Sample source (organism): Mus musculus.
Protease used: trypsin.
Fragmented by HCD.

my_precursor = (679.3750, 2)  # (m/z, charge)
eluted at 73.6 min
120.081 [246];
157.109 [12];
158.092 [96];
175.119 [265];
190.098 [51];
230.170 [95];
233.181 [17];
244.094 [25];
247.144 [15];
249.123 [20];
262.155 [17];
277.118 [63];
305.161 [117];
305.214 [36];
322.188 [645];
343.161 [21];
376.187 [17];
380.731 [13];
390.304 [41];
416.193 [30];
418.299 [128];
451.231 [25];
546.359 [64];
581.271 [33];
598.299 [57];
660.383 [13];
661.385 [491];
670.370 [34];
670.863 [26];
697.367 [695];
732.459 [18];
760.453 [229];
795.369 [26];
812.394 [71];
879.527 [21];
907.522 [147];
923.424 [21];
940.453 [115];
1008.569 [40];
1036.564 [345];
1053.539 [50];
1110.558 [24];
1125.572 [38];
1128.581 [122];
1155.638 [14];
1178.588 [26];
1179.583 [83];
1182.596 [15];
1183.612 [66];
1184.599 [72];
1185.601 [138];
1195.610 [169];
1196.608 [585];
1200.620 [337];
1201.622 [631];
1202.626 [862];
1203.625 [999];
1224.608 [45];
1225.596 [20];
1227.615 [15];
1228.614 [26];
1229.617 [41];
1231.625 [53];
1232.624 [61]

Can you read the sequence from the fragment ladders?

The precursor ion at m/z 679.3750 carries charge 2+, so its neutral mass is 1356.735 Da.

The y ions, taken from the C-terminus, build up from water plus a proton (19.018):
y1 175.119: +156.101 = R
y2 322.188: +147.069 = F
y3 451.231: +129.043 = E
y4 598.299: +147.068 = F
y5 697.367: +99.068 = V
y6 812.394: +115.027 = D
y7 940.453: +128.059 = Q
Step from the final y ion to the whole peptide (MH+): 417.29 = L/I with the terminal +304.21

For the b series, read from the N-terminus and start from a proton (1.007):
b1 418.299: +417.292 = L/I with the terminal +304.21
b2 546.359: +128.060 = Q
b3 661.385: +115.026 = D
b4 760.453: +99.068 = V
b5 907.522: +147.069 = F
b6 1036.564: +129.042 = E
From the final b ion to the whole peptide (MH+ minus water): 303.17 = a mass that would fit F + R

The match is the peptide (+304.21)-LQDVFEFR. Its calculated mass is 1356.736 Da. These steps cannot tell L from I.

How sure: 99%
Explained peaks: y5 at 697.367; y2 at 322.188; b3 at 661.385; b6 at 1036.564; y1 at 175.119; imm F at 120.081; b4 at 760.453; b5 at 907.522; b1 at 418.299; y2-NH3 at 305.161; y7 at 940.453; y1-NH3 at 158.092; y6 at 812.394; b2 at 546.359; internal FE at 277.118; y4 at 598.299; a1 at 390.304; a6 at 1008.569; intact tag at 305.214; prec-H2O(2+) at 670.370; y4-NH3 at 581.271; prec-NH3(2+) at 670.863; y6-NH3 at 795.369; y3 at 451.231; internal QD at 244.094; internal QDV at 343.161; a5 at 879.527; y7-NH3 at 923.424; internal FE-CO at 249.123; a4 at 732.459; internal VFE at 376.187; internal VF at 247.144; y1-H2O at 157.109